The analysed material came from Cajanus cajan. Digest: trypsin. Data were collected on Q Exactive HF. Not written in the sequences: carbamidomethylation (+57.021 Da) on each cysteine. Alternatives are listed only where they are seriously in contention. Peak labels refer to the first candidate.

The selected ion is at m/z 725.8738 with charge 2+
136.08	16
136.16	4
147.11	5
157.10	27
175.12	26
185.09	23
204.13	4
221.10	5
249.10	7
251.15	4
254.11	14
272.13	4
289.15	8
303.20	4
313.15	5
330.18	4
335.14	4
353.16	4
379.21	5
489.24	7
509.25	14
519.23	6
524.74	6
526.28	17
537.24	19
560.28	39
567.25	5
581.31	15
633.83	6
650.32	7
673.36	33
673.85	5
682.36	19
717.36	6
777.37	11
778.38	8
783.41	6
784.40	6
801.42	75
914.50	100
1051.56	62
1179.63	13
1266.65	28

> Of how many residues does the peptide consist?
The peptide has 13 residues.

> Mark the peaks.
914.50 [y8], 801.42 [y7], 1051.56 [y9], 560.28 [y5], 673.36 [y6], 1266.65 [y11], 157.10 [a2], 175.12 [y1], 185.09 [b2], 682.36 [y12^2+], 537.24 [b5], 526.28 [y9^2+], 581.31 [y10-H2O^2+], 509.25 [a5], 254.11 [b3-H2O], 1179.63 [y10], 778.38 [b7], 489.24 [y4], 650.32 [b6], 519.23 [b5-H2O], 784.40 [y7-NH3], 783.41 [y7-H2O], 717.36 [p-NH3^2+], 633.83 [y11^2+], 313.15 [internal PSQ], 379.21 [internal QHL], 673.85 [y12-NH3^2+], 353.16 [internal SQH], 251.15 [internal HL], 335.14 [internal SQH-H2O], 272.13 [b3]

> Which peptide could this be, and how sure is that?
SPSQHLQIANAER
P(correct): 0.99

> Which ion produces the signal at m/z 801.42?
m/z 801.42 is labelled y7, which refers to the last 7 residues (QIANAER), charge 1+.